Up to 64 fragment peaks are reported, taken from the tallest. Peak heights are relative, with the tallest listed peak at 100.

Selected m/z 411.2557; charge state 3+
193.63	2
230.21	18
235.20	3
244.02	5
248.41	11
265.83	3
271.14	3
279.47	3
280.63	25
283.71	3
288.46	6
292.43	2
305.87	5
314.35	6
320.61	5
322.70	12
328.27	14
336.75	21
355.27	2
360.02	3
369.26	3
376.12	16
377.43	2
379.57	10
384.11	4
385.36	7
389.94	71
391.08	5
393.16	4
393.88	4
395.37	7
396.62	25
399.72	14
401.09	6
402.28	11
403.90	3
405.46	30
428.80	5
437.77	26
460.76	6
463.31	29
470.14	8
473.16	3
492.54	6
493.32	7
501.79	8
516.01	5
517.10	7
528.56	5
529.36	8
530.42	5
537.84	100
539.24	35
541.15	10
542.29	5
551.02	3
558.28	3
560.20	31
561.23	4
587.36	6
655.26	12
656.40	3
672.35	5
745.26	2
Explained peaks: y3++ at 280.63, b4++ at 336.75, y1 at 376.12, prec-H2O+++ at 405.46, y2 at 463.31, b3-NH3 at 541.15, b3 at 558.28, y3 at 560.20, y3 iso1 at 561.23, b4 at 672.35, y5 at 745.26
Peptide: [+229.1629]-RTANPSK[+229.1629] (prob. 99%)
Modified residues: a TMT 6/10/11-plex tag on the N-terminus and a TMT 6/10/11-plex tag on K7
Error: +0.2 ppm
Matched intensity: 25%
Bonds covered: 5 of 6
Stretches of unproven order: R1-T2

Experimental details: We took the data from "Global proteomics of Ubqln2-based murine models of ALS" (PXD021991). The study covers Homo sapiens and Mus musculus. Sample details: material: hippocampus; tmt channels: Ubqln2 knockout and wild type littermates mixed; method: TMT10-plex SPS-MS3, Orbitrap Fusion; fraction: 6. The peptides come from proteins digested with trypsin. Fragmentation was carried out by CID. Low-resolution MS/MS; allow 0.5 m/z on fragment masses.